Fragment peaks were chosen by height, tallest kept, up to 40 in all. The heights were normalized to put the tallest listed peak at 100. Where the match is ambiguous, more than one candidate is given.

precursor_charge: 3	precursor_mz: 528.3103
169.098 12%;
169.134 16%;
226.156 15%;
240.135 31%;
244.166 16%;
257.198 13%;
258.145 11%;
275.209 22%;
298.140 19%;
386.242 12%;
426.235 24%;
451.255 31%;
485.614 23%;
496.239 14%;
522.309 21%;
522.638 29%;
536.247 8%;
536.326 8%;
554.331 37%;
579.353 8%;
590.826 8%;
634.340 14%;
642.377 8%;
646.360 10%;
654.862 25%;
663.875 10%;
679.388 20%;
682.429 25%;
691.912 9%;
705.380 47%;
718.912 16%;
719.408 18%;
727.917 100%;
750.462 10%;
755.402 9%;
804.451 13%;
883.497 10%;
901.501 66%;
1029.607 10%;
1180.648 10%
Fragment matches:
| m/z | ion |
|---|---|
| 275.21 | y_2 +KK |
| 634.34 | y_5 +TEE |
| 705.38 | y_6 +A |
| 804.45 | y_7 +V |
| 901.50 | y_8 +P |
| 451.26 | y_8^2 |
| 1029.61 | y_9 +K |
| 579.35 | y_10^2 +K |
| 679.39 | y_12^2 +AE |
| 727.92 | y_13^2 +P |
| 485.61 | y_13^3 |
| 226.16 | b_2 +KP |
| 426.24 | b_4 +AE |
| 554.33 | b_5 +K |
| 682.43 | b_6 +K |
| 654.86 | b_12^2 |
| 718.91 | b_13^2 +K |
| 257.20 | y_2-H2O |
| 386.24 | y_3-H2O |
| 258.15 | y_4-H2O^2 |
| 883.50 | y_8-H2O |
| 719.41 | y_13-NH3^2 |
| 536.33 | b_5-H2O |
| 522.31 | precursor-H2O^3 |
| 522.64 | precursor-NH3^3 |
| 169.10 | internal PA |
| 298.14 | internal PAE |
Rank 1: KPAEKKPVATEEKK, confident
Modified residues: none
Monoisotopic mass: 1581.9090 Da
Share of listed intensity explained: 80%
Backbone bonds with an ion: 10 of 13
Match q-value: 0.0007
Precursor neutral mass: 1581.909 Da
Order not shown by the fragments: A3-E4, T10-E12

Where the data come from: The biological material was derived from Nicotiana benthamiana. Recorded for this sample: material: leaf; treatment: AZD-8055 (TOR inhibitor); dose: 10 µM. The enzyme used for digestion was trypsin. Spectra from Q Exactive, fragmentation method HCD.